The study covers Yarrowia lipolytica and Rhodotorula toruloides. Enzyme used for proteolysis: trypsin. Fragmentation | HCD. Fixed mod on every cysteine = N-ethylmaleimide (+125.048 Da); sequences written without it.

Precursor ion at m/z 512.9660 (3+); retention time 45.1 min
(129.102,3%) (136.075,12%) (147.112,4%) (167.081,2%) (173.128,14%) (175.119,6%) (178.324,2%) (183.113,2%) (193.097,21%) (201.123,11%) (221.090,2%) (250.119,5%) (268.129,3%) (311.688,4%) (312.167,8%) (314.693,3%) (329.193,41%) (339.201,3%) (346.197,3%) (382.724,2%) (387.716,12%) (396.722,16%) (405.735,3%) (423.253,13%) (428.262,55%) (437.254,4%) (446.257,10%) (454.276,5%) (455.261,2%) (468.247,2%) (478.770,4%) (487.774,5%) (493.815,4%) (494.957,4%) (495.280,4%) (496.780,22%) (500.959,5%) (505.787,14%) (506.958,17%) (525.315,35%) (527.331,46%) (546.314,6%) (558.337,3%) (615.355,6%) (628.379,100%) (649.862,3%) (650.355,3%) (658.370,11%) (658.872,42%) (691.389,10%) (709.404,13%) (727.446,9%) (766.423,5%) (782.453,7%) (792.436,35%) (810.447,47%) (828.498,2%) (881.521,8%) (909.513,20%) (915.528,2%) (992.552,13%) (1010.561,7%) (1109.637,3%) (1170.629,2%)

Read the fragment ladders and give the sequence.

Taking the precursor at m/z 512.9660 with its charge of 3+, we get a neutral mass of 1535.876 Da.

The y series goes from the C-terminus, and its starting value is water plus a proton (19.018):
y1 175.119: +156.101 = R
y3 329.193: +154.074 = a gap that could be G + P
y4 428.262: +99.069 = V
y5 527.331: +99.069 = V
y6 628.379: +101.048 = T
y7 727.446: +99.067 = V
y8 828.498: +101.052 = T
y9 915.528: +87.030 = S
What is left from the last y ion to MH+: 621.36 = a gap of unknown composition

From a start of one proton (1.007), the b ions read from the N-terminal end:
b(n) 454.276: +453.269 = a gap of unknown composition
b(n) 525.315: +71.039 = A
b(n) 709.404: +184.089 = a gap that could be P + S
b(n) 810.447: +101.043 = T
b(n) 909.513: +99.066 = V
b(n) 1010.561: +101.048 = T
b(n) 1109.637: +99.076 = V

Across the two ladders, b 525.315 to the complement of y 915.528: 97.05 = P

Combined: [gap 453.269]APSTVTVV[gap 154.074]R. These steps give only the mass of each gap.

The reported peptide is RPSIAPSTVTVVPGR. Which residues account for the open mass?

453.269: RPSI, 453.270 by calculation
154.074: PG, 154.074 by calculation
Total: 1535.878 Da calculated, 1535.876 Da from the precursor.

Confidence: 99%
Peak labels:
y1 175.119
y3 329.193
y4 428.262
y5 527.331
y6 628.379
y6++ 314.693
y7 727.446
y8 828.498
y9 915.528
b4 454.276
b5 525.315
b6++ 311.688
b7 709.404
b8 810.447
b9 909.513
b9++ 455.261
b10 1010.561
b10++ 505.787
b11 1109.637
y3-NH3 312.167
b4-NH3 437.254
b7-H2O 691.389
b7-H2O++ 346.197
b8-H2O 792.436
b8-H2O++ 396.722
b9-H2O++ 446.257
b10-H2O 992.552
b10-H2O++ 496.780
b11-H2O++ 546.314
a8 782.453
a9 881.521
precursor-H2O+++ 506.958
internal SI-CO 173.128
internal SI-H2O 183.113
internal SI 201.123